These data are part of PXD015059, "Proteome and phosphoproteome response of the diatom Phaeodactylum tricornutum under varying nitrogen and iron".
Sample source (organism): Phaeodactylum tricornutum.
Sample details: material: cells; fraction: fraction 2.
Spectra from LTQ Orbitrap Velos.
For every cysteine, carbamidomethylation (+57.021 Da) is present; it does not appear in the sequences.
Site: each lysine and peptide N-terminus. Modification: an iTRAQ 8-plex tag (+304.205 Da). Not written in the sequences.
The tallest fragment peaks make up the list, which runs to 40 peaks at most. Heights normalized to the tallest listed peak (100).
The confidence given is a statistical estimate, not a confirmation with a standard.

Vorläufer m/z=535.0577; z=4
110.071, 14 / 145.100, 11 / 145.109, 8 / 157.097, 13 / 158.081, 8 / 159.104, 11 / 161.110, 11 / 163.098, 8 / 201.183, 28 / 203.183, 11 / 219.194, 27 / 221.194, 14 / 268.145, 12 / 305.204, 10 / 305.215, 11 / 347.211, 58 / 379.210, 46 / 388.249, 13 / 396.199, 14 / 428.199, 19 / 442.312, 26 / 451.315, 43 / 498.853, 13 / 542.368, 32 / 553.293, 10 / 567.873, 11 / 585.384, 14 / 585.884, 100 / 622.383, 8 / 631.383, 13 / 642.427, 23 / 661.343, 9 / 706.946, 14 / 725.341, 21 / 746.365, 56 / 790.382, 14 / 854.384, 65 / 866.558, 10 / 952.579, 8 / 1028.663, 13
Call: TM(ox)GDEISSLKK
Match confidence: 0.99
Mods: oxidation on M2
Calculated monoisotopic mass: 2136.2228 Da
Precursor error: -9.9 ppm
Explained intensity: 45%
Precursor neutral mass: 2136.202 Da
Stretches of unproven order: T1-M2, G3-D4
Fragment ions:
451.32,y1
442.31,y2 2+
498.85,y3 2+
542.37,y4 2+
585.88,y5 2+
642.43,y6 2+
706.95,y7 2+
553.29,b2
725.34,b4
854.38,b5
661.34,b4-CH4SO
790.38,b5-CH4SO
305.22,intact tag